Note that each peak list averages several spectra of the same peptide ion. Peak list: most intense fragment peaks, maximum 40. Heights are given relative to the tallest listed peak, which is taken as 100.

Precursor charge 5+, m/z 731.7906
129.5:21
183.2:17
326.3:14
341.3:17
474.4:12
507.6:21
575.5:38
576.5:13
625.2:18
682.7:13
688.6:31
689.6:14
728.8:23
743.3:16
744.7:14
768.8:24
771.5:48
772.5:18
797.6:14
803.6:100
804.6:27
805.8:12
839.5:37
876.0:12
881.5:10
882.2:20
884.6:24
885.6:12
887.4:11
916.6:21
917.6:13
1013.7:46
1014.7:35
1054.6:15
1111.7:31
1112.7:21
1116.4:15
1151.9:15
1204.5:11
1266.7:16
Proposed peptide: ERLTAAEILNHPWIREDGEAPDKPLDITVISR
Posterior probability: 90%
Close rivals: none found
Explained intensity: 69%
Bonds covered: 13 of 31
Stretches of unproven order: E1-E7, L9-N10, P12-D17, G18-E19, P21-K23, V29-R32
Peak labels: y4+ = 474.4; y9++ = 507.6; y5+ = 575.5; y5+ isotope = 576.5; b11++ = 625.2; b17+++ = 682.7; y6+ = 688.6; y6+ isotope = 689.6; b19+++ = 744.7; b7+ = 771.5; b7+ isotope = 772.5; y7+ = 803.6; y7+ isotope = 804.6; b8+ = 884.6; b8+ isotope = 885.6; y8+ = 916.6; y8+ isotope = 917.6; y9+ = 1013.7; y9+ isotope = 1014.7; b10+ = 1111.7; b10+ isotope = 1112.7; b19++ = 1116.4; b20++ = 1151.9; y21++ = 1204.5

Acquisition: Taxon: Zea mays. For these spectra the fragmentation method was HCD. Expect fragment mass errors of up to 0.5 m/z.